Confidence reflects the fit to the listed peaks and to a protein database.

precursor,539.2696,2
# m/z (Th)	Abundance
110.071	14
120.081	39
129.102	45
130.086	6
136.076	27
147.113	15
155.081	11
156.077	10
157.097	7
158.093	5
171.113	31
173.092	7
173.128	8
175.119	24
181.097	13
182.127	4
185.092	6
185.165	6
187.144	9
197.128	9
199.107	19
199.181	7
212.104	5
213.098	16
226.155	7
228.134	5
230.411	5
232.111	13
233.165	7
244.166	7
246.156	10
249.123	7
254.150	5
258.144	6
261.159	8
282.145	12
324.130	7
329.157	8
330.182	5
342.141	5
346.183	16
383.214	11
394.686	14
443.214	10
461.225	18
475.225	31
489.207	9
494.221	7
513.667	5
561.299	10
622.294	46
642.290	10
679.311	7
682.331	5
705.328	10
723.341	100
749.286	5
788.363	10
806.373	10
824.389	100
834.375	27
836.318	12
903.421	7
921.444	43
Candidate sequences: {"[+43.0058]-IPTTFENGR": "almost certain, 99%"}
Elemental formula: C46H72N14O16
Intensity explained: 60%
From protein: Apolipoprotein D (APOD, P05090)
Residues the ladder does not order: N7-G8
Fragment assignments: y1 (175.119); y3 (346.183); y4 (475.225); y5 (622.294); y6 (723.341); y7 (824.389); y8 (921.444); y8++ (461.225); b1 (157.097); b2 (254.150); b8 (903.421); y1-NH3 (158.093); y3-NH3 (329.157); y6-H2O (705.328); y7-H2O (806.373); a1 (129.102); a2 (226.155); int(PT-CO) (171.113); int(PT-H2O) (181.097); int(PT) (199.107); int(TF) (249.123); Imm-F (120.081)

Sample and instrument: Sample source (organism): Homo sapiens. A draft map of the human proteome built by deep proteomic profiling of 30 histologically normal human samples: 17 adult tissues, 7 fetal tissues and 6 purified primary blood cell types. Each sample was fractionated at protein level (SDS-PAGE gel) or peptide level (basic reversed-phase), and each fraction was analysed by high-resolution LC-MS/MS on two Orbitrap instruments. Recorded for this sample: clinical group: histologically normal; time: adult; material: spinal cord; extract: basic reversed-phase peptide fractionation; method: basic reversed-phase fractionation, LTQ Orbitrap Elite; fraction: 06. The enzyme used for digestion was trypsin. Fragmentation type: HCD.